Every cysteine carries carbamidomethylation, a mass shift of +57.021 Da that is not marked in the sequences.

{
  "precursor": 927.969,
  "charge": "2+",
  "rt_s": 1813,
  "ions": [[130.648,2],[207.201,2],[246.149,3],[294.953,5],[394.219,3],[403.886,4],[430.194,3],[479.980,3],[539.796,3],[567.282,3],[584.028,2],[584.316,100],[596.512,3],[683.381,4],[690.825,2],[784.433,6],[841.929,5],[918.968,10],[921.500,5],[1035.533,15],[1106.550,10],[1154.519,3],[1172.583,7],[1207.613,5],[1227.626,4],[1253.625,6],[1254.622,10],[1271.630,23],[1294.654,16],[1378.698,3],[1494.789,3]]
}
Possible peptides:
- TASTSLSTAGGHTVPPTGGR (confidence 99%)
Elemental formula: C76H127N25O29
Theoretical neutral mass: 1853.9232 Da
Bonds covered: 10 of 19
Organism: Homo sapiens
Order taken from the database: T1-A2, S3-T4, S5-L6, P15-R20
What each peak is: 584.316: y6, 1271.630: b14, 1294.654: y14, 1035.533: y11, 1106.550: y12, 918.968: precursor-18(2+), 784.433: y8, 1253.625: b14-18, 1207.613: y13, 921.500: y9, 841.929: y18(2+), 683.381: y7, 1494.789: y16, 567.282: y6-17, 430.194: b5-18

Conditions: Species sampled: Homo sapiens. The spectra were recorded with HCD fragmentation.